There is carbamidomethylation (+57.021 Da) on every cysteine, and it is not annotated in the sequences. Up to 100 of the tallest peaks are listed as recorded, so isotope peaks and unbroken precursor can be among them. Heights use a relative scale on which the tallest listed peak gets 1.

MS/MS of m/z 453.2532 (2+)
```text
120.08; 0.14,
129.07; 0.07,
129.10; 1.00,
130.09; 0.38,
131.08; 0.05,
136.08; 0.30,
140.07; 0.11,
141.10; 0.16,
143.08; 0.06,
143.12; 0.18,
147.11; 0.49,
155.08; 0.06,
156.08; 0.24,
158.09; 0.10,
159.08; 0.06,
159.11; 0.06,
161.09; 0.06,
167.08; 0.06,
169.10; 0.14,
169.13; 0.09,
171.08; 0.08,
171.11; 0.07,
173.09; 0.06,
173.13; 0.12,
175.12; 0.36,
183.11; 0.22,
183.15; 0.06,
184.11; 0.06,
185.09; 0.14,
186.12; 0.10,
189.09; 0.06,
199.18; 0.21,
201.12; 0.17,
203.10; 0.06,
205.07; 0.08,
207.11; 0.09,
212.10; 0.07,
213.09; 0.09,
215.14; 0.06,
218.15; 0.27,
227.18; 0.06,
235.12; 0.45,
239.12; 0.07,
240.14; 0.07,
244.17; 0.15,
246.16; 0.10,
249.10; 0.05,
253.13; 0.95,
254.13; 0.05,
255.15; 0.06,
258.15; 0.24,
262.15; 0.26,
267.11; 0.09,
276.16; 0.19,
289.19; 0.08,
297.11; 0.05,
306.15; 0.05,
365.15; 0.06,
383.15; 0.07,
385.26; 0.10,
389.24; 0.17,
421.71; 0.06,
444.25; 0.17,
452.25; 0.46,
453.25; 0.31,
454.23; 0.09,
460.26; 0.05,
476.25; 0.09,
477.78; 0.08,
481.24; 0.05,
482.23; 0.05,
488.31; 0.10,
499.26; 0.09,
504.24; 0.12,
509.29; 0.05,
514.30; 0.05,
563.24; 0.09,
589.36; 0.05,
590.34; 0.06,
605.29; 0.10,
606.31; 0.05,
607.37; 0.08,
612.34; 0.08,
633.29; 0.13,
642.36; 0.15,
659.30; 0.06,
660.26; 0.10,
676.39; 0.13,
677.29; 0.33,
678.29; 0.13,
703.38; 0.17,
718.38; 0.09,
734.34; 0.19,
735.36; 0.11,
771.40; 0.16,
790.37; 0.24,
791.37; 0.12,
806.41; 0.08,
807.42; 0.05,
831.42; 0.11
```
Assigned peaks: 147.11 [y1+ +K], 276.16 [y2+ +E], 389.24 [y3+ +I], 488.31 [y4+ +V], 589.36 [y5+ +T], 676.39 [y6+ +S], 129.10 [y1-H2O+], 130.09 [y1-NH3+], 258.15 [y2-H2O+], 212.10 [b2-H2O+], 213.09 [b2-NH3+], 499.26 [b5-H2O+], 612.34 [b6-H2O+], 444.25 [p-H2O++], 453.25 [p++]
Match: QTSTVIEK [confident, 99%]
Mods: none | Molecular formula: C38H68N10O15 | Measured neutral mass: 904.492 Da

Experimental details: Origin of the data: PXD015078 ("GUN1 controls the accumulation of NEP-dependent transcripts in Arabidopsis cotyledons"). Derived from Arabidopsis thaliana. Conditions of this sample: strain: Col-0; genotype: wild type; material: seedlings (cotyledons); treatment: lincomycin; time: 6 days after sowing; extract: soluble protein fraction. The protease used was trypsin. Acquisition instrument: Q Exactive.